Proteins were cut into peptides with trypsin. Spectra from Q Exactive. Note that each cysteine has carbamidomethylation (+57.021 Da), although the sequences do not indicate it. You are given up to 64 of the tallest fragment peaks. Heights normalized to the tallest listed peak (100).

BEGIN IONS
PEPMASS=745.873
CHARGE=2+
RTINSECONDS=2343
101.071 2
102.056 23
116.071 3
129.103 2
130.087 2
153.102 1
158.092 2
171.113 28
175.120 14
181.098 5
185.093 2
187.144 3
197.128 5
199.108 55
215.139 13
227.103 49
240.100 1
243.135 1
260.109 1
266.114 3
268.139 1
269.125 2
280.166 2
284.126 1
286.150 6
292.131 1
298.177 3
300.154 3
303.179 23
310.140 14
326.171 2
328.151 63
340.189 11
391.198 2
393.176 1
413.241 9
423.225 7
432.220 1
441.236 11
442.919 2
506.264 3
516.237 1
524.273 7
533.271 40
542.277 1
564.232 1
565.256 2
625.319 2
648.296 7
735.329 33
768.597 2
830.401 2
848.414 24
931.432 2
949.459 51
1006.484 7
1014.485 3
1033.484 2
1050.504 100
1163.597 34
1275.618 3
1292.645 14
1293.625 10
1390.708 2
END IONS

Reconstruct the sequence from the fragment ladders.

Taking the precursor at m/z 745.873 with its charge of 2+, we get a neutral mass of 1489.731 Da.

Starting from water plus a proton (19.018), the y series reads from the C-terminus:
y1 175.120: +156.102 = R
y2 303.179: +128.059 = Q
y3 432.220: +129.041 = E
y4 533.271: +101.051 = T
y5 648.296: +115.025 = D
y6 735.329: +87.033 = S
y7 848.414: +113.085 = L/I
y8 949.459: +101.045 = T
y9 1050.504: +101.045 = T
y10 1163.597: +113.093 = L/I
y11 1292.645: +129.048 = E
From the final y ion to the full peptide (MH+): 198.09 = a gap that could be P + T

Take a proton (1.007) as the start and read the b series from the N-terminus:
b2 199.108: +198.101 = a gap that could be P + T
b3 328.151: +129.043 = E
b4 441.236: +113.085 = L/I
b5 542.277: +101.041 = T

So far the sequence reads {198.101}ELTTLSDTEQR, with masses in place of the unread parts. L = Leu or Ile.

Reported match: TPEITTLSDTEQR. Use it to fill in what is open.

TP weighs 198.100, for the gap of 198.101.
The peptide's calculated mass is 1489.726 Da.

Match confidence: 0.99
Peak assignments:
- 175.12: y1+
- 303.18: y2+
- 432.22: y3+
- 533.27: y4+
- 648.30: y5+
- 735.33: y6+
- 848.41: y7+
- 949.46: y8+
- 1050.50: y9+
- 1163.60: y10+
- 1292.65: y11+
- 199.11: b2+
- 328.15: b3+
- 441.24: b4+
- 542.28: b5+
- 158.09: y1-NH3+
- 286.15: y2-NH3+
- 516.24: y4-NH3+
- 830.40: y7-H2O+
- 1033.48: y9-NH3+
- 1275.62: y11-NH3+
- 181.10: b2-H2O+
- 310.14: b3-H2O+
- 423.23: b4-H2O+
- 524.27: b5-H2O+
- 625.32: b6-H2O+
- 171.11: a2+
- 300.15: a3+
- 413.24: a4+
- 187.14: int(IT-CO)
- 197.13: int(IT-H2O)
- 215.14: int(IT)
- 227.10: int(PE)
- 243.14: int(EI)
- 340.19: int(PEI)
- 101.07: imm. Q
- 102.06: imm. E